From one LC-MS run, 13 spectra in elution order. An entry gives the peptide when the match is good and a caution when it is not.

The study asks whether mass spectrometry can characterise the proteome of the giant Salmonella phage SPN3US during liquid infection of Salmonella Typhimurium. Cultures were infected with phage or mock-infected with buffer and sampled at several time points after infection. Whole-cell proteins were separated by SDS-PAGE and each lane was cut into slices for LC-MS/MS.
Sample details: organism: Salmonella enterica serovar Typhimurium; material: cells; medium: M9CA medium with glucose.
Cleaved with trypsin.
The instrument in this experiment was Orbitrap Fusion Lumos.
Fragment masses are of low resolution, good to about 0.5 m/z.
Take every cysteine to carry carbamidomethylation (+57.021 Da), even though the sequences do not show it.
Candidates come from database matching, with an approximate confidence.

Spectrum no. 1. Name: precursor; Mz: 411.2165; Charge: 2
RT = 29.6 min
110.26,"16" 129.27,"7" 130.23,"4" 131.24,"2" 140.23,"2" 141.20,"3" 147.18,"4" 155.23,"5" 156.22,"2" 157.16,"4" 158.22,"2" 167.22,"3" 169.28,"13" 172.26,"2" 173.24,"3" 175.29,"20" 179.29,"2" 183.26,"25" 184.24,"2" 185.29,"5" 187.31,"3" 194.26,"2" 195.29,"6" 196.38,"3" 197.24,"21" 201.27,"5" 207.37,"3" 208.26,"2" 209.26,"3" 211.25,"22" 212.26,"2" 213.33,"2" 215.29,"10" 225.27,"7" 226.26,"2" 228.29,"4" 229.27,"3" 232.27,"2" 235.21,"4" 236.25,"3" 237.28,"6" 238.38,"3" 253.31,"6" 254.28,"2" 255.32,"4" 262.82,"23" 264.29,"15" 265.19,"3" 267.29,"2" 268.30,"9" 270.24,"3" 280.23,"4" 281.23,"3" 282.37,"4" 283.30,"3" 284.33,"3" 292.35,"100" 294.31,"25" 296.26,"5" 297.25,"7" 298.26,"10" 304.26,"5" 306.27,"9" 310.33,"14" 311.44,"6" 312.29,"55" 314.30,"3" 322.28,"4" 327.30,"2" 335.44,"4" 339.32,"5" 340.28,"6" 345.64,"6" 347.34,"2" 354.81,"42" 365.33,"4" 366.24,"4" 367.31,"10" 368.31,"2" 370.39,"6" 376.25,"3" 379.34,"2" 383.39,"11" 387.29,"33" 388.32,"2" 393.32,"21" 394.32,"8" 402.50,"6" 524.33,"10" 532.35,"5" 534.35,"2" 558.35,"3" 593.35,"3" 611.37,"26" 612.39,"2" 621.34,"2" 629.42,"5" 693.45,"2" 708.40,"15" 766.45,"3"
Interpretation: LPSHPDR
Certainty: 0.90
Elemental formula: C35H56N12O11 | Mass error: -0.9 ppm | Explained intensity: 34% | Bond coverage: 6 of 6 | Order not fixed by the main ion series: none
Fragment assignments: H immonium at 110.26; y1-H2O at 157.16; y1 at 175.29; a2 at 183.26; b2 at 211.25; y4 2+ at 262.82; a3 at 270.24; b3-H2O at 280.23; b3 at 298.26; y5 2+ at 306.27; y6 2+ at 354.81; y3 at 387.29; y3 isotope at 388.32; y4 at 524.33; b5 at 532.35; y5-H2O at 593.35; y5 at 611.37; y5 isotope at 612.39; b6-H2O at 629.42; y6 at 708.40

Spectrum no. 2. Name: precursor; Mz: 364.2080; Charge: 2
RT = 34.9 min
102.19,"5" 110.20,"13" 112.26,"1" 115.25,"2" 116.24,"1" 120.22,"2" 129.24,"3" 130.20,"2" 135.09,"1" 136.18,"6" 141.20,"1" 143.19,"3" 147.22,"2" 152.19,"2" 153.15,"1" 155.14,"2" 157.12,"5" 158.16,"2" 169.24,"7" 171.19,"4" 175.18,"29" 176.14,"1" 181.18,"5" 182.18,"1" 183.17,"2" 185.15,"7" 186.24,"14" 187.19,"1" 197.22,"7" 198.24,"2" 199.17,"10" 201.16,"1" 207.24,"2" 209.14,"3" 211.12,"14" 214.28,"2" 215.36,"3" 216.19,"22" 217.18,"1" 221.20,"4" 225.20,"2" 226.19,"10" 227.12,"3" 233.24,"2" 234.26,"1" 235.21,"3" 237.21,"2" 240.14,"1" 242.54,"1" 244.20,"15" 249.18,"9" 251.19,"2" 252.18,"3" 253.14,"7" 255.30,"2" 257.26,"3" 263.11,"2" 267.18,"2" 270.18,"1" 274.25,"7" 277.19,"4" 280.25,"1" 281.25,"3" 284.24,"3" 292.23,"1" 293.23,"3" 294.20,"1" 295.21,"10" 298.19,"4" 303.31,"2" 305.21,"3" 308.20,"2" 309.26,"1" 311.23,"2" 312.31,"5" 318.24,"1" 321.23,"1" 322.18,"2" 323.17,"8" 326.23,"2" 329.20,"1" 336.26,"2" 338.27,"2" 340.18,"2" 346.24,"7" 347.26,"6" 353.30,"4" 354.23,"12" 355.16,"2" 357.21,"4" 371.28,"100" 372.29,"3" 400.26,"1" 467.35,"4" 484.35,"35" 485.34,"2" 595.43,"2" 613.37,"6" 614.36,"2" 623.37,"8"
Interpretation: TPASPVR
Certainty: 0.40
Alternatives: anything else (0.60)
Fragment assignments: a2 at 171.19; y1 at 175.18; b2-H2O at 181.18; b2 at 199.17; b3-H2O at 252.18; y2 at 274.25; y3-H2O at 353.30; y3-NH3 at 354.23; y3-NH3 isotope at 355.16; b4 at 357.21; y3 at 371.28; y3 isotope at 372.29

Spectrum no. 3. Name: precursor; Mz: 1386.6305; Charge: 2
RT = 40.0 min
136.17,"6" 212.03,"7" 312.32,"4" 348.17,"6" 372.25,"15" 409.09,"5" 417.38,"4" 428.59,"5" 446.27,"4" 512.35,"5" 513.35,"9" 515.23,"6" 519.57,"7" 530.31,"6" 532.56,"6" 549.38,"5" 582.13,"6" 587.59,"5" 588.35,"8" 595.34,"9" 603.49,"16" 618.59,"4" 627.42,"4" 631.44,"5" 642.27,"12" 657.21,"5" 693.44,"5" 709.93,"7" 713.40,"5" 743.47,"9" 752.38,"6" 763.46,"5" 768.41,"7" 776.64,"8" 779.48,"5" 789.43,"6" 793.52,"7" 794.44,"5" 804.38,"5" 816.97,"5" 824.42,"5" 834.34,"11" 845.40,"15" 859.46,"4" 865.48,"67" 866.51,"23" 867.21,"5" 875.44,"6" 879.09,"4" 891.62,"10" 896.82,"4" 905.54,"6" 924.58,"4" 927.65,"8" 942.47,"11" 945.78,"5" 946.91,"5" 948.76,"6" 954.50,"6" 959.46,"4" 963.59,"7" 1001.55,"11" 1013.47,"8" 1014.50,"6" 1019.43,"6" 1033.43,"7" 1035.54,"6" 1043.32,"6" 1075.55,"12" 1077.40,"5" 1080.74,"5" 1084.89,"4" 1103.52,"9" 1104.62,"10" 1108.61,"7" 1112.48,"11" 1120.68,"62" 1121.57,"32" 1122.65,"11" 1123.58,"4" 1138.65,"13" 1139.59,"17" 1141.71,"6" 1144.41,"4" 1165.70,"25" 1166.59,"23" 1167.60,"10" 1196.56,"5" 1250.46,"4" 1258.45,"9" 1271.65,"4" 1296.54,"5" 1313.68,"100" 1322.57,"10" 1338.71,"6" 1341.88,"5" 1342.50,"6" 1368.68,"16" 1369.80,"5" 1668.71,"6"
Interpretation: none found

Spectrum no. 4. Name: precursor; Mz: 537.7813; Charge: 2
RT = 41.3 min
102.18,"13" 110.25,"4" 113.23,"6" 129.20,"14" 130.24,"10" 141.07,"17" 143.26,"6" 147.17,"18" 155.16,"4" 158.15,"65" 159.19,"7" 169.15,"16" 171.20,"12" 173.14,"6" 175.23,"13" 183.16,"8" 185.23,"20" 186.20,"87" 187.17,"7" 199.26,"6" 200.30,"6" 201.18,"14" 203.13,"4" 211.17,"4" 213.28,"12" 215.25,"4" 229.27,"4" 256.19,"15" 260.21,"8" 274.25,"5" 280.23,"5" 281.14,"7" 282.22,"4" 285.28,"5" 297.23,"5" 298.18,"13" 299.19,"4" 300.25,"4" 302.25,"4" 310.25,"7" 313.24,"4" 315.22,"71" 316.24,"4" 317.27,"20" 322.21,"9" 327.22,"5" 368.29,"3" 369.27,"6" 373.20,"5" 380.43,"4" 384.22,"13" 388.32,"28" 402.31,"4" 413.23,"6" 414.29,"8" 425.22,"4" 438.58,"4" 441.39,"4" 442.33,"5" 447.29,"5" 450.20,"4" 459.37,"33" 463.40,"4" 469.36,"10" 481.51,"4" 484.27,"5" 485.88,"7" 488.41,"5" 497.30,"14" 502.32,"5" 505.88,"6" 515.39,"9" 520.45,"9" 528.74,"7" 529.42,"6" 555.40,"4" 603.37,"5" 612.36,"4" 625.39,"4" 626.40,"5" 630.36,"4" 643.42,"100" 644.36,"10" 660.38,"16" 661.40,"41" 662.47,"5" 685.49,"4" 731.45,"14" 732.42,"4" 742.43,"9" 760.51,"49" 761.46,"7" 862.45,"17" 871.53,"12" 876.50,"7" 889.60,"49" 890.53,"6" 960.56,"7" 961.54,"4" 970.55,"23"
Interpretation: no reliable match

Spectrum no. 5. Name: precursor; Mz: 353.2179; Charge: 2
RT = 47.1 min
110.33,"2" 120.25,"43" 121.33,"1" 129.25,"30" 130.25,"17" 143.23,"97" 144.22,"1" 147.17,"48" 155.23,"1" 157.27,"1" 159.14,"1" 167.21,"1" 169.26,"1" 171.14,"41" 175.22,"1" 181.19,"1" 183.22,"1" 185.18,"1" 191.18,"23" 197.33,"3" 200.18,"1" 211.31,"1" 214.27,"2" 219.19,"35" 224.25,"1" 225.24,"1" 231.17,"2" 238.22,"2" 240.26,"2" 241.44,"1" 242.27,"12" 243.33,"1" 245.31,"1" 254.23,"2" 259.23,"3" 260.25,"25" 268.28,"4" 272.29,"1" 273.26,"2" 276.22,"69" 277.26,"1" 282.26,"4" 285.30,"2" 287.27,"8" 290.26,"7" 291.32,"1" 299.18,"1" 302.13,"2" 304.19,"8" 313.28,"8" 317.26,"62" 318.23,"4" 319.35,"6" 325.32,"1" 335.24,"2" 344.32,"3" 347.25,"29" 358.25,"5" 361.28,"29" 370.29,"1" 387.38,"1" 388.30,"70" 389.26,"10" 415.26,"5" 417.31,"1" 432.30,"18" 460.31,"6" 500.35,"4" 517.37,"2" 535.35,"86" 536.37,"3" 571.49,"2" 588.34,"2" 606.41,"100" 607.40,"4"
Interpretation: VAFAGLK
Certainty: 0.95
Elemental formula: C34H56N8O8 | Mass error: -1.2 ppm | Explained intensity: 65% | Bond coverage: 6 of 6 | Order not fixed by the main ion series: none
Fragment assignments: F immonium at 120.25; a2 at 143.23; y1 at 147.17; b2 at 171.14; y2-H2O at 242.27; y2 at 260.25; y5 2+ at 268.28; a3 at 290.26; y3 at 317.26; b3 at 318.23; p-H2O 2+ at 344.32; a4 at 361.28; y4 at 388.30; y5-H2O at 517.37; y5 at 535.35; y5 isotope at 536.37; y6 at 606.41; y6 isotope at 607.40

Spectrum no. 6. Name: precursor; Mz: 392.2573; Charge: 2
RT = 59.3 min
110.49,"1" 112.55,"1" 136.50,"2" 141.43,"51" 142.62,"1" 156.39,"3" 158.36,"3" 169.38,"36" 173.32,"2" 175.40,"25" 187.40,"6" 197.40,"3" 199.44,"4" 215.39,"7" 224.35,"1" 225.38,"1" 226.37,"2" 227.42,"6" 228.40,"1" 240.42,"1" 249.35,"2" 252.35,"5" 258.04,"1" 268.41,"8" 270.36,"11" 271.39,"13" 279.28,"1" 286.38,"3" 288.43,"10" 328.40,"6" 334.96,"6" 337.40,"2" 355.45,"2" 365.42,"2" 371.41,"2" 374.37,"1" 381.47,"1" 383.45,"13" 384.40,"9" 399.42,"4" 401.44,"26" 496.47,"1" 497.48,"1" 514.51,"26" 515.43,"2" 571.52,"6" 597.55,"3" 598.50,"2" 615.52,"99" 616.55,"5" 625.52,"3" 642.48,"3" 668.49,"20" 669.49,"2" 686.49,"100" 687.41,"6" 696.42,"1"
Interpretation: (ac)-VAGLILR
Certainty: 0.90
Elemental formula: C36H66N10O9 | Mass error: -1.8 ppm | Explained intensity: 24% | Bond coverage: 5 of 6 | Order not fixed by the main ion series: V1-A2
Fragment assignments: y1-NH3 at 158.36; y1 at 175.40; b3-H2O at 252.35; b3 at 270.36; y2-NH3 at 271.39; y5 2+ at 286.38; y2 at 288.43; a4 at 355.45; b4-H2O at 365.42; y3 at 401.44; y4 at 514.51; y4 isotope at 515.43; y5 at 571.52; y6-NH3 at 625.52

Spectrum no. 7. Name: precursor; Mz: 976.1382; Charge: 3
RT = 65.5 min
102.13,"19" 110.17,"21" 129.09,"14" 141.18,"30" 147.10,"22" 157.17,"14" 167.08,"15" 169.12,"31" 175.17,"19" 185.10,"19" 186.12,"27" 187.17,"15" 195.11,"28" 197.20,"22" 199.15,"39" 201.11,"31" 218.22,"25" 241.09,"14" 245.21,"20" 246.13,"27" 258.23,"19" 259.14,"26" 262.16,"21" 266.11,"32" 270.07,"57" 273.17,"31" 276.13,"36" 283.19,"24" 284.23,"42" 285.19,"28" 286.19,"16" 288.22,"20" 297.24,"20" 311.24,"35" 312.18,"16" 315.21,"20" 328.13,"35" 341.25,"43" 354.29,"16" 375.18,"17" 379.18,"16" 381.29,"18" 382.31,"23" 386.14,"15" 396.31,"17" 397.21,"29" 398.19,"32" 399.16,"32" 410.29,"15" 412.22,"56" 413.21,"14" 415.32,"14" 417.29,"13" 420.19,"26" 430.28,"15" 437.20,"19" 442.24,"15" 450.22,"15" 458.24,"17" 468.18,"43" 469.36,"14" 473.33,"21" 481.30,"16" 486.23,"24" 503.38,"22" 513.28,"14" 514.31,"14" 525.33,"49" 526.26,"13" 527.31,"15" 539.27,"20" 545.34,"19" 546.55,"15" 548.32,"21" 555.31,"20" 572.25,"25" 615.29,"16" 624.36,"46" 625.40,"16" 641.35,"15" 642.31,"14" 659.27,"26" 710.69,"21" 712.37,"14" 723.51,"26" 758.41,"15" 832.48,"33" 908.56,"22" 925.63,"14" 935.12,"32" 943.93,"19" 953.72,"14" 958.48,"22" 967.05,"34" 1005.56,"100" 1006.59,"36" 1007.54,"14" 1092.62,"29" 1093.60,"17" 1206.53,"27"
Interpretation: ACEESAEGQVVSPVNYNSPGQVVIAGHK
Certainty: 0.90
Elemental formula: C124H196N36O44S | Mass error: +0.0 ppm | Explained intensity: 26% | Bond coverage: 11 of 27 | Order not fixed by the main ion series: A1-Y16, G20-Q21
Fragment assignments: H immonium at 110.17; y1-H2O at 129.09; y1 at 147.10; y2-H2O at 266.11; y2 at 284.23; y3 at 341.25; y4 at 412.22; y4 isotope at 413.21; y5 at 525.33; y5 isotope at 526.26; y6 at 624.36; y6 isotope at 625.40; y7 at 723.51; y9 at 908.56; y10 at 1005.56; y10 isotope at 1006.59; y11 at 1092.62; y11 isotope at 1093.60; y12 at 1206.53

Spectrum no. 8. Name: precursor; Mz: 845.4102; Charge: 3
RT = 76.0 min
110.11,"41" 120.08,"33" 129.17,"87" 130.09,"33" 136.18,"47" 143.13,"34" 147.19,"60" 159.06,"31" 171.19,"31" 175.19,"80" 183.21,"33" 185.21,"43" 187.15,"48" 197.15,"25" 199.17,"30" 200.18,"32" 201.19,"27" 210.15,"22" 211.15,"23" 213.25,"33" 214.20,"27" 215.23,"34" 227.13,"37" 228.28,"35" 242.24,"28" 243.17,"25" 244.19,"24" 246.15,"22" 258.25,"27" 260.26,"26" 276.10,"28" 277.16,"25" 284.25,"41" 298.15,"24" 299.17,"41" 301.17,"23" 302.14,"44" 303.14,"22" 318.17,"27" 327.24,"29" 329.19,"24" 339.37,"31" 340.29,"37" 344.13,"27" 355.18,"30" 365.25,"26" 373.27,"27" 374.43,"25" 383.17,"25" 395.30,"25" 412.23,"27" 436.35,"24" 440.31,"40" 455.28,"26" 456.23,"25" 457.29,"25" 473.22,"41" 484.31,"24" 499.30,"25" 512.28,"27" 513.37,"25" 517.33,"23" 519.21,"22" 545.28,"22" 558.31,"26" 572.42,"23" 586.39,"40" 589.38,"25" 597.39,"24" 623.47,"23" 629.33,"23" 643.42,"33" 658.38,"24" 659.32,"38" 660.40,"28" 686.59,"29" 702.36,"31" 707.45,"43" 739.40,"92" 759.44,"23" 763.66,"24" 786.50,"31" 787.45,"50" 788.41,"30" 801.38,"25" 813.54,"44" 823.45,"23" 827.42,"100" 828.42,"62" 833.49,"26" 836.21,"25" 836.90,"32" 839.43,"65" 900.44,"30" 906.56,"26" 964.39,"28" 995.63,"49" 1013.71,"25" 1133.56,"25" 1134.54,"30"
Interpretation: VGYGCTTCIGNSGPLPEPIETAIK
Certainty: 0.30
Alternatives: anything else (0.70)
Fragment assignments: a2 or y1-H2O at 129.17; Y immonium at 136.18; y1 at 147.19; y2-H2O at 242.24; y2 at 260.26; y9 2+ at 499.30; b5-H2O at 519.21; b7 at 739.40; p-H2O 3+ at 839.43; y8 at 900.44

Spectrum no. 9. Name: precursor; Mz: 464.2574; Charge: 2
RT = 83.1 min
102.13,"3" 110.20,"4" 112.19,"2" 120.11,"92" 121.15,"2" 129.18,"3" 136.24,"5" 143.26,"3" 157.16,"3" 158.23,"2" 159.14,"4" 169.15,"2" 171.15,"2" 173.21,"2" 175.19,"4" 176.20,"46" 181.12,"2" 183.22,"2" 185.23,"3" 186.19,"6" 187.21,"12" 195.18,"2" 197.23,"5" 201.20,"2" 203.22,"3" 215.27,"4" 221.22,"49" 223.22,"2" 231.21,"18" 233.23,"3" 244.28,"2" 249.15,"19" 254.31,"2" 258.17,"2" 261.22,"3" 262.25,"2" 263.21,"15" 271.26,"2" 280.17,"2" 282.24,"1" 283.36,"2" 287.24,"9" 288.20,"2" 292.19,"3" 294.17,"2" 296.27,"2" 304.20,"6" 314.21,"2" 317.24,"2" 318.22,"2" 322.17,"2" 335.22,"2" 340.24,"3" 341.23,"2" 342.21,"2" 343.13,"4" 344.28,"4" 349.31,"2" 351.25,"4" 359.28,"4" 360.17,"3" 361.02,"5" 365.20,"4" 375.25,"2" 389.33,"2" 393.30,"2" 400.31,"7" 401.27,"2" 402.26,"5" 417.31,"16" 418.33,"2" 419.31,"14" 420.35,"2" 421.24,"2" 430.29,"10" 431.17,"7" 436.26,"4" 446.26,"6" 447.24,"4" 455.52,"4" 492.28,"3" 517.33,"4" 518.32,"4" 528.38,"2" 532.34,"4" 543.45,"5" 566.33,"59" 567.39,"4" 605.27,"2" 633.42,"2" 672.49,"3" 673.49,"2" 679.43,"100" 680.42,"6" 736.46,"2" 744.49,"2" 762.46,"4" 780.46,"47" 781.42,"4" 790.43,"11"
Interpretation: FTLFRPF
Certainty: 0.95
Elemental formula: C48H66N10O9 | Mass error: -1.3 ppm | Explained intensity: 44% | Bond coverage: 5 of 6 | Order not fixed by the main ion series: P6-F7
Fragment assignments: a2 at 221.22; b2-H2O at 231.21; b2 at 249.15; y2 at 263.21; y3-NH3 at 402.26; y3 at 419.31; y3 isotope at 420.35; y4 at 566.33; y4 isotope at 567.39; y5 at 679.43; y5 isotope at 680.42; y6 at 780.46; y6 isotope at 781.42

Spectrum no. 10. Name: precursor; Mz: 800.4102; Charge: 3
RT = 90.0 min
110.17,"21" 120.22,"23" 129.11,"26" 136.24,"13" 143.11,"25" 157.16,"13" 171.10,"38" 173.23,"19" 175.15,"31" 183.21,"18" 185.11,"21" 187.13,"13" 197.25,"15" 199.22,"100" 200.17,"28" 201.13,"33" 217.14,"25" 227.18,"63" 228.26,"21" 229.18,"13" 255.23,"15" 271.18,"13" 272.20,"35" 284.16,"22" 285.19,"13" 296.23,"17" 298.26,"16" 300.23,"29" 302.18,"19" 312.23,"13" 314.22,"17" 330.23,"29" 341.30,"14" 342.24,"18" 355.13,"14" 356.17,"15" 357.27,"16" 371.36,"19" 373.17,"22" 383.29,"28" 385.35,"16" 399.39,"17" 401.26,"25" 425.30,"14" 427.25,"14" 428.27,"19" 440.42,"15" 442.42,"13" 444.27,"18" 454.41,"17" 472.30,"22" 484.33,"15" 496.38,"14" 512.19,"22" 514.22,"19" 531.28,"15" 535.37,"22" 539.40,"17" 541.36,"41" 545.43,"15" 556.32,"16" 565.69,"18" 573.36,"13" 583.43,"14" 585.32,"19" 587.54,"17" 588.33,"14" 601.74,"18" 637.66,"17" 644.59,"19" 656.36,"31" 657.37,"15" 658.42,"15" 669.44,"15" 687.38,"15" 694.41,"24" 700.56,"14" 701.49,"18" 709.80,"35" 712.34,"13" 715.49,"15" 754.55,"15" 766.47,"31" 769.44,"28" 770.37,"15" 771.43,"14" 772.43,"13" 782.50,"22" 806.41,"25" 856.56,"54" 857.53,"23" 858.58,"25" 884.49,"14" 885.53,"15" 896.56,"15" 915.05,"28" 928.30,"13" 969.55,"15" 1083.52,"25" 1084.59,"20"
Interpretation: LLDDGKEHFFINLSLDTAGHR selected as M+1
Certainty: 0.90
Elemental formula: C107H164N30O33 | Explained intensity: 30% | Bond coverage: 13 of 20 | Order not fixed by the main ion series: D4-G5, K6-F10, A18-G19
Fragment assignments: H immonium at 110.17; F immonium at 120.22; y1 at 175.15; a2 at 199.22; b2 at 227.18; y2 at 312.23; a3 at 314.22; b3 at 342.24; y4 at 440.42; b5 at 514.22; y5 at 541.36; b10 2+ at 601.74; y6 at 656.36; y6 isotope at 657.37; b11 2+ at 658.42; b12 2+ at 715.49; y7 at 769.44; y7 isotope at 770.37; y8 at 856.56; y8 isotope at 857.53; y9 at 969.55; y10 at 1083.52; y10 isotope at 1084.59

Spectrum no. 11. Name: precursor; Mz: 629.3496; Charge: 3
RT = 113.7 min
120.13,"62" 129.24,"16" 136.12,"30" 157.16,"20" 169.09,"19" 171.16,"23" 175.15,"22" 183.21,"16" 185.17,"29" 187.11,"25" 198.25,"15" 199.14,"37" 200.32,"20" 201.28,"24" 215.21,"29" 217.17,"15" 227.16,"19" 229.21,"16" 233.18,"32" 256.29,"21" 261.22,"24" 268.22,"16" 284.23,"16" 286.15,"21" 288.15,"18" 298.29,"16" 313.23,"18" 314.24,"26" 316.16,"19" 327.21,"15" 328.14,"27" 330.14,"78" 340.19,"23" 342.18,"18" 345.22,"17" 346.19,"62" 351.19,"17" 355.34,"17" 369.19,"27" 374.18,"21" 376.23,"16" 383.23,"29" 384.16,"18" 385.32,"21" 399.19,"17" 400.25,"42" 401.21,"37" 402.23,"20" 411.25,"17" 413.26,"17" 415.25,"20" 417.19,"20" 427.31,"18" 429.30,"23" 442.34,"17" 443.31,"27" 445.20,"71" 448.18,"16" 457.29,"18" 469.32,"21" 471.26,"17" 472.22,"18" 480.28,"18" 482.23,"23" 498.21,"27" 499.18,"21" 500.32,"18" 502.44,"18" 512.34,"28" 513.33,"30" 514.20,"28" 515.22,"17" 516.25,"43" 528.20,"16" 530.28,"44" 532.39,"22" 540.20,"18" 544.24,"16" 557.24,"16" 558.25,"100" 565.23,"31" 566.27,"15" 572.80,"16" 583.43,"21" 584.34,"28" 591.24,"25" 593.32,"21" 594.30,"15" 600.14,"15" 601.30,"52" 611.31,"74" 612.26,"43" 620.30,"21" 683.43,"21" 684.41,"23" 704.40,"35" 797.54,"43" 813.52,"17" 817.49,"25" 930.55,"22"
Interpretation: not identified

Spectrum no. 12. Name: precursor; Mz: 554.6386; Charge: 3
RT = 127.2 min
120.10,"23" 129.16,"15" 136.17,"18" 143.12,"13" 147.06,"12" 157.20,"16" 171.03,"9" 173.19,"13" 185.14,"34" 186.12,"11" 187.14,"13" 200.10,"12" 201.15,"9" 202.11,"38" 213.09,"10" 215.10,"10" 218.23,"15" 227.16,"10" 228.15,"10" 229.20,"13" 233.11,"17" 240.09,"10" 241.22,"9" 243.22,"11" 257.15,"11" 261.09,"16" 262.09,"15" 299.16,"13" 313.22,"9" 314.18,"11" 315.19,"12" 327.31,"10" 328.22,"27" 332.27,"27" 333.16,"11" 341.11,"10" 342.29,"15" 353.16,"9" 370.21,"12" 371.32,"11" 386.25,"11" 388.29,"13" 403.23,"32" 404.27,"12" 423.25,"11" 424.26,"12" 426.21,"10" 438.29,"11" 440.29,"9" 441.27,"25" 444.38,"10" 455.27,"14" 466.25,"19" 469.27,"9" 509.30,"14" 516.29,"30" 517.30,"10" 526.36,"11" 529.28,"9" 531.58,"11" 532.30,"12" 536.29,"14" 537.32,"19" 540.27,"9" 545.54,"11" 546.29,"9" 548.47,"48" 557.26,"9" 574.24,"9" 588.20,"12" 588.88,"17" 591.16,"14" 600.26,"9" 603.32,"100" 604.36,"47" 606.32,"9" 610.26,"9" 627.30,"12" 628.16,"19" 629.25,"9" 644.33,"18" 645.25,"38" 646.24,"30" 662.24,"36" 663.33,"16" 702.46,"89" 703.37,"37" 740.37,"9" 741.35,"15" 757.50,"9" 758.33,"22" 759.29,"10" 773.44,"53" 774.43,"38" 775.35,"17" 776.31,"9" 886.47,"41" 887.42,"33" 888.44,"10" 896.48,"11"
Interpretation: no peptide assigned

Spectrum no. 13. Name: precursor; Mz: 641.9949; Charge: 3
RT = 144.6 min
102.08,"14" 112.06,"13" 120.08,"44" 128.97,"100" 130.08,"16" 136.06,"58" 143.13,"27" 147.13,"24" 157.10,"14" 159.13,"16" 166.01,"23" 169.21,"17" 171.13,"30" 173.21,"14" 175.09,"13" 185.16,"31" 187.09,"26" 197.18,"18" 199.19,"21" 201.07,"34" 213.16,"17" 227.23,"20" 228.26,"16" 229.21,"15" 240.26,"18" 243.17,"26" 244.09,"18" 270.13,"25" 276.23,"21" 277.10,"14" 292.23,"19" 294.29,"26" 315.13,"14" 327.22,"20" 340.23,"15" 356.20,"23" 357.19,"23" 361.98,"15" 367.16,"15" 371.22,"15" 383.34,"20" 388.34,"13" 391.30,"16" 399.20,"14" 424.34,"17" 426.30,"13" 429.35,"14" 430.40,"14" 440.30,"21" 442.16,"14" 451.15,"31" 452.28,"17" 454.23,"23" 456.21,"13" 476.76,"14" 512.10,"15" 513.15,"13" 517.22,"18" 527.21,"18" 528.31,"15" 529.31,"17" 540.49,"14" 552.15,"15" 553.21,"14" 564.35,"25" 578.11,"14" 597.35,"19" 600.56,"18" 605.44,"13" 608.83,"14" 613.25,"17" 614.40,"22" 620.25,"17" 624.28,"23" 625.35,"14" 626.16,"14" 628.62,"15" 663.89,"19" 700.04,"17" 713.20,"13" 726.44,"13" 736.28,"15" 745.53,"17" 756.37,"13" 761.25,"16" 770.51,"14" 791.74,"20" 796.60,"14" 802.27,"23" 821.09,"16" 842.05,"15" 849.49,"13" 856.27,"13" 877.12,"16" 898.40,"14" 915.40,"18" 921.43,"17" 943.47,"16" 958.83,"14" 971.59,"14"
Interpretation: unknown